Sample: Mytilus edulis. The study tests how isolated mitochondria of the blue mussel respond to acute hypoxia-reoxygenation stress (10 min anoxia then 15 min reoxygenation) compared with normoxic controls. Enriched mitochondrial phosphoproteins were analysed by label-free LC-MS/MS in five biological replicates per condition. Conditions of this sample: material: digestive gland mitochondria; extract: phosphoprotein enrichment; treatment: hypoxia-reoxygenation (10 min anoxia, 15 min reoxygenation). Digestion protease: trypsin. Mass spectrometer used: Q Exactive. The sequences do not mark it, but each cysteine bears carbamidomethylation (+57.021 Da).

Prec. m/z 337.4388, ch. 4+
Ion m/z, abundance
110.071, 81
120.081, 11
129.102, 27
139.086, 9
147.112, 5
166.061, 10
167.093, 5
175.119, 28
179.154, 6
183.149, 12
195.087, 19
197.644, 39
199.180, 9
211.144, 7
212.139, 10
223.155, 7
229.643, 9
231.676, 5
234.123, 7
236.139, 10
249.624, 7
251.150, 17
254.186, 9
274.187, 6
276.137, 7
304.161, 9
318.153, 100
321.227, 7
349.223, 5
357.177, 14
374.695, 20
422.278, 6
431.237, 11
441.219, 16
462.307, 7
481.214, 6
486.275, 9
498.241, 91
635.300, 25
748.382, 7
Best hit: M(+15.99)KPILLHGHER [0.99]
Modified residues: oxidation on M1
Molecular formula: C59H99N19O15S
Monoisotopic mass: 1345.7289 Da
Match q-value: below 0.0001
Precursor neutral mass: 1345.726 Da
Residues the ladder does not order: M1-K2, P3-I4
Labelled peaks: 110.071 -> immonium H, 167.093 -> internal HG-CO, 175.119 -> y1, 183.149 -> internal PI-CO, 195.087 -> internal HG, 211.144 -> internal PI, 212.139 -> b2-CH4SO, 223.155 -> internal LH-CO, 249.624 -> y4²⁺, 251.150 -> internal LH, 276.137 -> b2, 304.161 -> y2, 318.153 -> y5²⁺, 374.695 -> y6²⁺, 422.278 -> b4-CH4SO, 431.237 -> y7²⁺, 441.219 -> y3, 481.214 -> y4-NH3, 486.275 -> b4, 498.241 -> y4, 635.300 -> y5, 748.382 -> y6